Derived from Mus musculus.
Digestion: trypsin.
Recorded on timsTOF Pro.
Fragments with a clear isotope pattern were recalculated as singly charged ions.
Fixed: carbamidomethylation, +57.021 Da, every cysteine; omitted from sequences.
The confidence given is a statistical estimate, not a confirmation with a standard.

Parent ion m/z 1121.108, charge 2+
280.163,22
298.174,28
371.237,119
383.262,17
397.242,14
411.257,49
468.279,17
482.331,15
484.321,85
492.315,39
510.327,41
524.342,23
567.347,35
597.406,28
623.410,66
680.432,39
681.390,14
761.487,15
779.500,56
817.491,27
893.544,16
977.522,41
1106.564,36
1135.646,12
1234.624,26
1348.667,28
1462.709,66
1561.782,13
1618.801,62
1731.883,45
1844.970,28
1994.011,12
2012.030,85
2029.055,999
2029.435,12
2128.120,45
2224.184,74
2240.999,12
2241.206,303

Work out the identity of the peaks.
280.163 is int. PSI-H2O | 298.174 is int. PSI | 371.237 is y3 | 383.262 is int. IIGV | 397.242 is b4 | 411.257 is int. PSII | 468.279 is int. PSIIG | 482.331 is a5 | 484.321 is y4 | 492.315 is b5-H2O | 510.327 is b5 | 567.347 is int. PSIIGV | 597.406 is y5 | 623.410 is b6 | 680.432 is b7 | 761.487 is b8-H2O | 779.500 is b8 | 817.491 is y7 | 893.544 is b9 | 977.522 is y8 | 1106.564 is y9 | 1135.646 is b11 | 1234.624 is y10 | 1348.667 is y11 | 1462.709 is y12 | 1561.782 is y13 | 1618.801 is y14 | 1731.883 is y15 | 1844.970 is y16 | 2012.030 is y18-NH3 | 2029.055 is y18 | 2128.120 is y19 | 2241.206 is precursor

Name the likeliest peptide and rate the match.
1. IVPSIIGVNNQECGYILPVR (99%)

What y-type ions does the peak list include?
y3, y4, y5, y7, y8, y9, y10, y11, y12, y13, y14, y15, y16, y18 and y19.

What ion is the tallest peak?
The annotation at m/z 2029.055 is y18, which stands for the last 18 residues (PSIIGVNNQECGYILPVR), charge 1+.